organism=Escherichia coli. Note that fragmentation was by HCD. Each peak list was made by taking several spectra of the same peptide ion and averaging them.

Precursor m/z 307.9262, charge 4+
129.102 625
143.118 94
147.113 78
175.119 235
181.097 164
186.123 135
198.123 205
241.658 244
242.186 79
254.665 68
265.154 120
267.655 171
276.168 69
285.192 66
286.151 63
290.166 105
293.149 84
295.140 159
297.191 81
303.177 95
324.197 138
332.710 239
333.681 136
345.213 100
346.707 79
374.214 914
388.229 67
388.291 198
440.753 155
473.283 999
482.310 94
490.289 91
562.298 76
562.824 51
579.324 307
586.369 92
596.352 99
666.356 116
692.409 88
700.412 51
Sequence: GKVPM[Oxidation]NIVAQR
How sure: 98%
Molecular formula: C52H93N17O15S
Labelled peaks: y1 at 175.119, b2 at 186.123, b3 at 285.192, y2-NH3 at 286.151, y2 at 303.177, y3 at 374.214, y4 at 473.283, b6-CH4SO at 579.324, y5 at 586.369, b7-CH4SO at 692.409, y6 at 700.412